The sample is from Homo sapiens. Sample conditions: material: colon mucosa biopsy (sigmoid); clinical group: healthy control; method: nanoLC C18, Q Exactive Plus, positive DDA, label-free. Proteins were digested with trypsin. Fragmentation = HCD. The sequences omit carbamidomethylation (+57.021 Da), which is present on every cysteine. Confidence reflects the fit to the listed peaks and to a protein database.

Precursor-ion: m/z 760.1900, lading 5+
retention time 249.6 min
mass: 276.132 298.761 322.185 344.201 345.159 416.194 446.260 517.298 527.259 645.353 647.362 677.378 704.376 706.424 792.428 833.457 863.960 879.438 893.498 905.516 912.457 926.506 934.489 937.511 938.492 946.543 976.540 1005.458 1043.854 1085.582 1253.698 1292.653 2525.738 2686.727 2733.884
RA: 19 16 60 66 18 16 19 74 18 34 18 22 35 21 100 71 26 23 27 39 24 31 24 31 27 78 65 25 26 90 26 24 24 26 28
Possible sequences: {"MLVVLLQANRDPDAGIDEAQVEQDAQALFQAGELK at M+1": 0.50}
Neutral mass: 3795.914 Da (M+1 peak)
Fragment assignments: 344.201: b3, 446.260: y4, 517.298: y5, 645.353: y6, 792.428: y7, 879.438: y16-NH3(2+), 905.516: y8, 976.540: y9, 1253.698: b11